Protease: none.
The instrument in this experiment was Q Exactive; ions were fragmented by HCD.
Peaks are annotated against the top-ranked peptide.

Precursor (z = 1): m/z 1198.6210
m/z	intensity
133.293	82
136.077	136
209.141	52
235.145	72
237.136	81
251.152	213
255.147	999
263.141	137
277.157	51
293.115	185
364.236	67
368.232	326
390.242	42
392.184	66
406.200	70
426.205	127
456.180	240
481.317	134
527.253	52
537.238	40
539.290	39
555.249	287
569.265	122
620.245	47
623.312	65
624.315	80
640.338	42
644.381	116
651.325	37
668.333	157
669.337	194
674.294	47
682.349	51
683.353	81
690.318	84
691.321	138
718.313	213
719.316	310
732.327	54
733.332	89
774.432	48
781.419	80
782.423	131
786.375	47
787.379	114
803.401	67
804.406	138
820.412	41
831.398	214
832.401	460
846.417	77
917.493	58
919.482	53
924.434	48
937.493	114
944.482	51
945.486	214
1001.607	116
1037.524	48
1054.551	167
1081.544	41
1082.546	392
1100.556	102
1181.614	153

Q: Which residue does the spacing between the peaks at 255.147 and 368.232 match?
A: Gap: 113.085 | Match: leucine or isoleucine (L/I) | Residue mass: 113.084

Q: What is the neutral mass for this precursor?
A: From (m/z − 1.00728) × 1 we get 1197.614 Da.

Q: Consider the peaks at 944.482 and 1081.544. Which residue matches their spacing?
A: Spacing 137.062 -> histidine (H), residue mass 137.059.

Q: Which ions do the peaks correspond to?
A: [(255.147, "y2 +HV"), (368.232, "y3 +L"), (481.317, "y4 +L"), (644.381, "y5 +Y"), (263.141, "b2 +YV"), (426.205, "b3 +Y"), (555.249, "b4 +E"), (718.313, "b5 +Y"), (831.398, "b6 +L"), (944.482, "b7 +L"), (1081.544, "b8 +H"), (237.136, "y2-H2O"), (537.238, "b4-H2O"), (235.145, "a2"), (527.253, "a4"), (690.318, "a5"), (803.401, "a6"), (364.236, "int(LLH)"), (390.242, "int(YLL)"), (392.184, "int(VYE)"), (406.200, "int(EYL)"), (456.180, "int(YEY)"), (569.265, "int(YEYL)"), (136.077, "Imm-Y")]

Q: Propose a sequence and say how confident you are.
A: YVYEYLLHV
Reliability: 0.99
Not ruled out: none found

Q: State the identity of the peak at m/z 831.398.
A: The signal at m/z 831.398 corresponds to b6, namely the first 6 residues (YVYEYL), charge 1+.

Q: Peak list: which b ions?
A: b2, b3, b4, b5, b6, b7 and b8.